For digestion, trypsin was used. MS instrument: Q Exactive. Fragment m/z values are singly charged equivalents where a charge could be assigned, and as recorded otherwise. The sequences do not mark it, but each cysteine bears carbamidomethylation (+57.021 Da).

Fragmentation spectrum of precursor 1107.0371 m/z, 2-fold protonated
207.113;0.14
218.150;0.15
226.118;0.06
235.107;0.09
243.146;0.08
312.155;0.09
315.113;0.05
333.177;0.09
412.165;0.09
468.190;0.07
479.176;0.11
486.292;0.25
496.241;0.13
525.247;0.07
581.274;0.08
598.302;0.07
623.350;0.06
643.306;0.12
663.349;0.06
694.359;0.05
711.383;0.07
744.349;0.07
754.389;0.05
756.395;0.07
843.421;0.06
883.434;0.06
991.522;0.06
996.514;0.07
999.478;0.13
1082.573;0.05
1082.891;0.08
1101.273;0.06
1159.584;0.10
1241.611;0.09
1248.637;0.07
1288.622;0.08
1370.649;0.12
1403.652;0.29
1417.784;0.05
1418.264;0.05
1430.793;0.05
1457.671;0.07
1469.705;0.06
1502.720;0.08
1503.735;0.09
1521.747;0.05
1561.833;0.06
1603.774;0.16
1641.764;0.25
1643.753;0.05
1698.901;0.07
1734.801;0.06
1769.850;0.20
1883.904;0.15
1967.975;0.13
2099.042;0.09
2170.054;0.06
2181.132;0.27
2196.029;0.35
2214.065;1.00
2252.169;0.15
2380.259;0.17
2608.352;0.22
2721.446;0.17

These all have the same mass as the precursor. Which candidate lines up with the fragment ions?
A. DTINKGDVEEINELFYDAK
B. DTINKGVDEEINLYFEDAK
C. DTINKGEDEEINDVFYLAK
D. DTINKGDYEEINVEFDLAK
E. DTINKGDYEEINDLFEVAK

(A)

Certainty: 0.99
Peaks accounted for: 218.150 -> y2, 333.177 -> y3, 496.241 -> y4, 643.306 -> y5, 756.395 -> y6, 999.478 -> y8, 1241.611 -> y10, 1370.649 -> y11, 1469.705 -> y12, 1641.764 -> y14, 1769.850 -> y15, 1883.904 -> y16, 744.349 -> b7, 843.421 -> b8, 1457.671 -> b13, 312.155 -> b3-H2O